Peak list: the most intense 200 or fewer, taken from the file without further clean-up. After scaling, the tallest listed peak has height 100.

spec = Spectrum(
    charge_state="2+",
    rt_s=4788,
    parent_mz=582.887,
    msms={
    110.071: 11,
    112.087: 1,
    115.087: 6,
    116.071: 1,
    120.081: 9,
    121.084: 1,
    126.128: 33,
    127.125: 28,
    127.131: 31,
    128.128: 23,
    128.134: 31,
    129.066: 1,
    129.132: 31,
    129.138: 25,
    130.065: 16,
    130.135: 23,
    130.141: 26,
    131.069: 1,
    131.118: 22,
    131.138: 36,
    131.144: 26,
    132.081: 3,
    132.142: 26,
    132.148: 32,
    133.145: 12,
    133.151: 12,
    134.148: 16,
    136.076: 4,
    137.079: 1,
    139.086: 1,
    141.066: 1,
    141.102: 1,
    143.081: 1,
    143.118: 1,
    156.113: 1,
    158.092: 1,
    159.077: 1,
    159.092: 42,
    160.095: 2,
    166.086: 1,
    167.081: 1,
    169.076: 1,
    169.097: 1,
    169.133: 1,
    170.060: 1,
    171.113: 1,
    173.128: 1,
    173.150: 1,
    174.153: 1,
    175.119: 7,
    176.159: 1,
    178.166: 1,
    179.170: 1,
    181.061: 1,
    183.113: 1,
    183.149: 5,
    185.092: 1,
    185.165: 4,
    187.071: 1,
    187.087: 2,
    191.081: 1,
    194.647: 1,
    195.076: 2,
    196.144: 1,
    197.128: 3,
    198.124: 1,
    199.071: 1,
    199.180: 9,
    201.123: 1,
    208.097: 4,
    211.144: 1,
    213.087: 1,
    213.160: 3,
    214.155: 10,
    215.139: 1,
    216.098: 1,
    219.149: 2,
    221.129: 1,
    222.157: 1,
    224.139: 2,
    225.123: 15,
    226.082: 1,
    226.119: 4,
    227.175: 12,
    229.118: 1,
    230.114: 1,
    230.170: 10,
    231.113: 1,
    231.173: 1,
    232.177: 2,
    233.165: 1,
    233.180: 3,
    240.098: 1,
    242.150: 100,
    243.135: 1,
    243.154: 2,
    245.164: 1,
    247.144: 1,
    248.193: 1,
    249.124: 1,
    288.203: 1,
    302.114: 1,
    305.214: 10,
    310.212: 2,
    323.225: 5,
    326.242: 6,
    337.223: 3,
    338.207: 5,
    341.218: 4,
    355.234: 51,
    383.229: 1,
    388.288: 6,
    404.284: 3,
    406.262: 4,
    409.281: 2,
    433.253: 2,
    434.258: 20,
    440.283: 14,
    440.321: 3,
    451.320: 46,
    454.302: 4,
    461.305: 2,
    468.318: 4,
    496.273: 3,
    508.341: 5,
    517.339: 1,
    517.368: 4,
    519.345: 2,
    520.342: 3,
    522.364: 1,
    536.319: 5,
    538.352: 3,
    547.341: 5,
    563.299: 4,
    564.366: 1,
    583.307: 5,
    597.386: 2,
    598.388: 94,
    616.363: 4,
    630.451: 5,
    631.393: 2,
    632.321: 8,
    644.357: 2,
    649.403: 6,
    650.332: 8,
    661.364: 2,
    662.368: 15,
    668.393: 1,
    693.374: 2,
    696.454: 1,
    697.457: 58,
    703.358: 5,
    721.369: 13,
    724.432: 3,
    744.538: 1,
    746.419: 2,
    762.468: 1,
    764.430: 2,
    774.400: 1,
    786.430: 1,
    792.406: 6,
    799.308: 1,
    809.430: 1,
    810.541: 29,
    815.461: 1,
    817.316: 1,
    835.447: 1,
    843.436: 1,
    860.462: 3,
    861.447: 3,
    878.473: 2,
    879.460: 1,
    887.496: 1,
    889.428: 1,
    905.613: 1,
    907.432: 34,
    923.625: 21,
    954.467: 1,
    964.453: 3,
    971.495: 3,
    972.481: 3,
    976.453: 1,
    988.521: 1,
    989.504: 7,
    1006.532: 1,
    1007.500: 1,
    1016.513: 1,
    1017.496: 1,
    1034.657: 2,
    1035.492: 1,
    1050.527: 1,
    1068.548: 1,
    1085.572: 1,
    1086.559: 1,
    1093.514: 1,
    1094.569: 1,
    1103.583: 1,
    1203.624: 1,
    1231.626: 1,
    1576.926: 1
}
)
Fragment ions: 451.320: y1 +K[+304.2071], 598.388: y2 +F, 697.457: y3 +V, 810.541: y4 +L, 923.625: y5 +L, 242.150: b2 +IQ, 355.234: b3 +L, 468.318: b4 +L, 1034.657: y6-17, 224.139: b2-18, 225.123: b2-17, 337.223: b3-18, 338.207: b3-17, 214.155: a2, 440.321: a4, 185.165: LV-28 internal, 199.180: LL-28 internal, 213.160: LV internal, 219.149: VF-28 internal, 227.175: LL internal, 247.144: VF internal, 326.242: LLV internal, 454.302: QLLV internal, 120.081: imm(F), 305.214: whole tag, 126.128: reporter ion, 127.125: reporter ion, 127.131: reporter ion, 128.128: reporter ion, 128.134: reporter ion, 129.132: reporter ion, 129.138: reporter ion, 130.135: reporter ion, 130.141: reporter ion, 131.138: reporter ion, 131.144: reporter ion, 132.142: reporter ion, 132.148: reporter ion, 133.145: reporter ion, 133.151: reporter ion, 134.148: reporter ion, 121.084: imm(F) 13C, 243.154: b2 13C
Assignment: IQLLVFK[+304.2071] (confident)
PTMs: a TMTpro tag on K7; Calculated monoisotopic mass: 1163.7603 Da; Explained intensity: 66%; Bond coverage: 5 of 6; From protein: Eukaryotic translation initiation factor 3 subunit L (Eif3l, A0A8I5ZLD0); Residues: 545-551; Protein's organism: Rattus norvegicus

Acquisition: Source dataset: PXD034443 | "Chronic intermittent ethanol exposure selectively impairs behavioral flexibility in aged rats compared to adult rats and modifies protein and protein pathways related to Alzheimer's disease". Organism(s): Rattus norvegicus. enzyme=trypsin. Note that the instrument was Q Exactive HF.